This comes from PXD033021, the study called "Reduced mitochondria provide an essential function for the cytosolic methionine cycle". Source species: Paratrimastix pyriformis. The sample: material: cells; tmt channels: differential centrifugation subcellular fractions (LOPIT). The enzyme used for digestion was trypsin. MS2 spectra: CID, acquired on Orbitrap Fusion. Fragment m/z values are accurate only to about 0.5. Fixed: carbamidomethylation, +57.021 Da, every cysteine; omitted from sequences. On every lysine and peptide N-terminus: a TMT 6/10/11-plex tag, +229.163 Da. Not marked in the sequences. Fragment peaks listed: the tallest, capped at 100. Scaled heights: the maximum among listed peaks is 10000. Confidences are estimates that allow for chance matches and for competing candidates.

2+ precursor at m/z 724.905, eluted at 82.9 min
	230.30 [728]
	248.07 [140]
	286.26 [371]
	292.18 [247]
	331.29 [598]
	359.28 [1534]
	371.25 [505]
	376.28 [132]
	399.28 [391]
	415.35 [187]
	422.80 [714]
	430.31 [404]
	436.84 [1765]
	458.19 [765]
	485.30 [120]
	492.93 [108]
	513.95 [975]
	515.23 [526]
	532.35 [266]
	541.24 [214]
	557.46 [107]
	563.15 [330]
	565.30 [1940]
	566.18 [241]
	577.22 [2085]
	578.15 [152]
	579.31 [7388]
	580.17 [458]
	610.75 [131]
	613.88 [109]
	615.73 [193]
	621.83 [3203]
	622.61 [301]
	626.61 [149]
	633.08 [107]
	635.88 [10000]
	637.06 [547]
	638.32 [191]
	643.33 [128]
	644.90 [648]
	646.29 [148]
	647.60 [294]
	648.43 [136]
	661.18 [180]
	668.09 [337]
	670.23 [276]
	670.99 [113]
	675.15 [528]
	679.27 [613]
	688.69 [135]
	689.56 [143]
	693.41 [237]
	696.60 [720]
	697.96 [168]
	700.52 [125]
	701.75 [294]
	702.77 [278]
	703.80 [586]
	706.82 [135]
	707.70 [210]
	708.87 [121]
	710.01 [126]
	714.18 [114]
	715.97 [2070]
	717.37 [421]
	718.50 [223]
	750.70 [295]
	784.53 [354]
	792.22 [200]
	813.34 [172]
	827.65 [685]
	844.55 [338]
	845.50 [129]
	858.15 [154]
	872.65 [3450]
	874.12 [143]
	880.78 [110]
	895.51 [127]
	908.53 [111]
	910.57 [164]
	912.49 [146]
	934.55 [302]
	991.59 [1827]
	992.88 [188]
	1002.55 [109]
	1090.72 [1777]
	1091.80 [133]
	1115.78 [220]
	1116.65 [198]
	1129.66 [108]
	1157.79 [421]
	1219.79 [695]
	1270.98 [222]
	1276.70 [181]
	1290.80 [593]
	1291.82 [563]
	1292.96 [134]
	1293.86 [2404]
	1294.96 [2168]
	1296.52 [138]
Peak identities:
292.18 → y2 +IC
577.22 → y5 +PGM
934.55 → y6 +K
991.59 → y7 +G
1090.72 → y8 +V
359.28 → b1 +E
458.19 → b2 +V
515.23 → b3 +G
872.65 → b4 +K
436.84 → b4 2+
513.95 → b6 2+ +PG
1157.79 → b7 +M
579.31 → b7 2+
1270.98 → b8 +I
635.88 → b8 2+
331.29 → a1
430.31 → a2
715.97 → p-H2O 2+
578.15 → y5 13C
1091.80 → y8 13C
Matches:
  EVGKPGMIC (secure)
Mods: only the fixed ones | Elemental formula: C57[13C]8H111N13[15N]2O17S2 | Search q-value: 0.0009 | From protein: Narbonolide/10-deoxymethynolide synthase PikA1 (PAPYR_8948, A0ABQ8U9J5) | Location: 1048-1056 | Taxon: Paratrimastix pyriformis | Order taken from the database: P5-G6